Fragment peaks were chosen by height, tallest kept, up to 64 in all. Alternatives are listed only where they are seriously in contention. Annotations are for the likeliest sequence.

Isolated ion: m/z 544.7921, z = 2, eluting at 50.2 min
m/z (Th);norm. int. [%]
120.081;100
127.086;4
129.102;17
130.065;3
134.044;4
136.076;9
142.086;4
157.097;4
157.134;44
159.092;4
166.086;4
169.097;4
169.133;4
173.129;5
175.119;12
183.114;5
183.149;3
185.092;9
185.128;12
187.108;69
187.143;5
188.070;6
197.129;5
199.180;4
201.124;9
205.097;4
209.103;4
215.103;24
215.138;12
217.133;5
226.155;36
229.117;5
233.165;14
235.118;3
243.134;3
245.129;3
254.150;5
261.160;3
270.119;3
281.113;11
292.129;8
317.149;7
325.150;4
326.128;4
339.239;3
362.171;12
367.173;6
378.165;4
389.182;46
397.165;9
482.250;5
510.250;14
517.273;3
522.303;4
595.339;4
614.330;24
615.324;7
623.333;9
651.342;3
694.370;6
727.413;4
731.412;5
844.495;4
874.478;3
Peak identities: 205.097: y1 +W, 292.129: y2 +S, 389.182: y3 +P, 517.273: y4 +K, 614.330: y5 +P, 727.413: y6 +L, 874.478: y7 +F, 215.103: b2 +DV, 362.171: b3 +F, 187.108: a2, 157.097: internal PS-CO, 185.092: internal PS, 226.155: internal PK, 233.165: internal FL-CO, 261.160: internal FL, 339.239: internal LPK, 120.081: imm(F), 159.092: imm(W)
Rank 1: DVFLPKPSW
Reliability: 99%
Mods: none; Formula: C54H77N11O13; Share of listed intensity explained: 54%; Species: Mus musculus; Stretches of unproven order: D1-V2

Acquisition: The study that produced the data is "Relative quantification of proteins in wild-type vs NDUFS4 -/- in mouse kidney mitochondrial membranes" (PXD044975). Species sampled: Mus musculus. Sample details: material: kidney mitochondrial membranes; genotype: Ndufs4 knockout (-/-); health: Leigh syndrome model; time: age 4-5 weeks. The protease here was trypsin. Instrument and fragmentation method: Q Exactive HF, HCD.